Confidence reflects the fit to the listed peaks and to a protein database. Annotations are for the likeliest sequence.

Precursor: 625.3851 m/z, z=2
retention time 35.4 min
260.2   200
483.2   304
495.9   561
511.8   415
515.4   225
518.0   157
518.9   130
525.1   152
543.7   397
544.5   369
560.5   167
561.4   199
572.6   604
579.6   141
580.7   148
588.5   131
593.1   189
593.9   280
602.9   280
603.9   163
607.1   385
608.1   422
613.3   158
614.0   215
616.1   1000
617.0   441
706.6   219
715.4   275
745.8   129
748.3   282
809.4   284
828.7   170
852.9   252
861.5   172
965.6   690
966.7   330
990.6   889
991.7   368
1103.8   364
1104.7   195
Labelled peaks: 260.2 -> y2 +IK | 715.4 -> y6 | 511.8 -> y8++ +H[+57.0215]I | 561.4 -> y9++ +V | 748.3 -> b6 | 861.5 -> b7 +I | 990.6 -> b8 +E | 495.9 -> b8++ | 1103.8 -> b9 +I | 616.1 -> prec-H2O++ | 991.7 -> b8 isotope | 1104.7 -> b9 isotope
Proposed peptides:
* KVH[+57.0215]INVIEIK	20%
* K[+57.0215]VHINVIEIK	10%
* [+57.0215]-KVHINVIEIK	5%
The fragments leave the site open.
Neutral mass: 1248.756 Da

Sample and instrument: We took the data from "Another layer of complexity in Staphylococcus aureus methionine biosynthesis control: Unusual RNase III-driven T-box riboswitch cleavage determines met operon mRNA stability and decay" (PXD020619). The sample was obtained from Staphylococcus aureus subsp. aureus str. Newman. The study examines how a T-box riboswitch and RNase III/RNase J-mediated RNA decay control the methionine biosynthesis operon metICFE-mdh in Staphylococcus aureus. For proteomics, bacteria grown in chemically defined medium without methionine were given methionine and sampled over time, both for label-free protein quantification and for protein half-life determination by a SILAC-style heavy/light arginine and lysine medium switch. Conditions of this sample: strain: Newman; material: cells; medium: chemically defined medium without methionine; treatment: methionine addition after methionine deprivation; dose: 10 mM methionine; time: 60 min after methionine addition; method: Orbitrap Elite, label-free. Protease for the digest: trypsin. Peptide fragmentation: CID. MS2 resolution: low (0.5 m/z tolerance).